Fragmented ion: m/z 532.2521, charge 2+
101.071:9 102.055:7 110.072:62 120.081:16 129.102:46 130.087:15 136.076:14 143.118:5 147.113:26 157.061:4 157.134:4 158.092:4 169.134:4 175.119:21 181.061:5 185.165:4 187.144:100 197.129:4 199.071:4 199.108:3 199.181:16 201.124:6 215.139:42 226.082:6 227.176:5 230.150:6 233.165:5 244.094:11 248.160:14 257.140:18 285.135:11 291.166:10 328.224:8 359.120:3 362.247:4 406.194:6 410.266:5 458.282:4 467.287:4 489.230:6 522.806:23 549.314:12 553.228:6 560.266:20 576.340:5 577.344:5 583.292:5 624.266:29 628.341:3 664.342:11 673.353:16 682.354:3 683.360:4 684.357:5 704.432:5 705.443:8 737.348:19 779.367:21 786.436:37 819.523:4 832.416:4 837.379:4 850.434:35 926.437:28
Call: HFDDQVFR
Conf.: 0.98
Monoisotopic mass: 1062.4883 Da
Mass error: +1.3 ppm
Explained intensity: 25%
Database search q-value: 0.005
Source protein: Phosphatidylinositol-3-phosphatase SAC1 (DPMN_170007, A0A9D4DXT4)
Observed mass: 1062.490 Da
Interpreted peaks:
ion	m/z
y1	175.119
y4	549.314
y5	664.342
y6	779.367
y7	926.437
b2	285.135
y1-NH3	158.092
a2	257.140
DDQ internal	359.120
imm. Q	101.071
imm. H	110.072
imm. F	120.081
Likely also present: TILIAM[+15.9949]DGSK [z=2] - y1 147.113, b2 215.139, y3 291.166, b3 328.224, y4 406.194, y5 553.228, y6 624.266, y7 737.348, y8 850.434

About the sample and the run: The sample comes from Dreissena rostriformis bugensis. Proteins were proteolysed with trypsin. The peptides were measured on Q Exactive HF-X.